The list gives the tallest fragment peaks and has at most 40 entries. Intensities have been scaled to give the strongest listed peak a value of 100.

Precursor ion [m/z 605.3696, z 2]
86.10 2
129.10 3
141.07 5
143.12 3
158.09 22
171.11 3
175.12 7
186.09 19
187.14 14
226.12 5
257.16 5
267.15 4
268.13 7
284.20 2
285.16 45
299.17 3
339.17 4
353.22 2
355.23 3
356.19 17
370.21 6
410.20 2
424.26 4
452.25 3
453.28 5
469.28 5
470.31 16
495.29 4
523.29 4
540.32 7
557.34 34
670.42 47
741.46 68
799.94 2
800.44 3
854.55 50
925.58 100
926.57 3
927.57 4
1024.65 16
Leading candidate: NAVALALSPVVR 0.99
Molecular formula: C54H96N16O15
Calculated monoisotopic mass: 1208.7241 Da
Error: +0.4 ppm
Backbone bonds with an ion: 8 of 11
Source protein: Zeta-carotene desaturase (KIW84_063968, A0A9D5A5I4)
Protein positions: 194-205
Taxon: Pisum sativum
Precursor neutral mass: 1208.725 Da
Stretches of unproven order: N1-A2, P9-V11
Ion assignments: 925.58 y9, 741.46 y7, 854.55 y8, 670.42 y6, 285.16 b3, 557.34 y5, 158.09 a2, 186.09 b2, 356.19 b4, 470.31 y4, 1024.65 y10, 268.13 b3-NH3, 540.32 b6, 175.12 y1, 469.28 b5, 453.28 y4-NH3, 257.16 a3, 339.17 b4-NH3, 523.29 b6-NH3, 267.15 b3-H2O, 171.11 internal AV, 452.25 b5-NH3, 143.12 internal AV-CO, 355.23 internal AVAL, 86.10 Imm-L/I, 284.20 internal VAL

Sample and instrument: The material is from Lathyrus oleraceus. Pea chloroplasts were lysed, and membranes were separated on discontinuous then continuous sucrose gradients. Fractions were TCA-precipitated, gel-loaded and digested in-gel with trypsin. Peptides were run by nano-LC-MS/MS on a CSH C18 column with an Orbitrap Eclipse and searched with Mascot. The sample: material: chloroplast membrane fraction; extract: sucrose gradient membrane fraction, in-gel tryptic digest. Protease: trypsin. Acquired on Orbitrap Eclipse.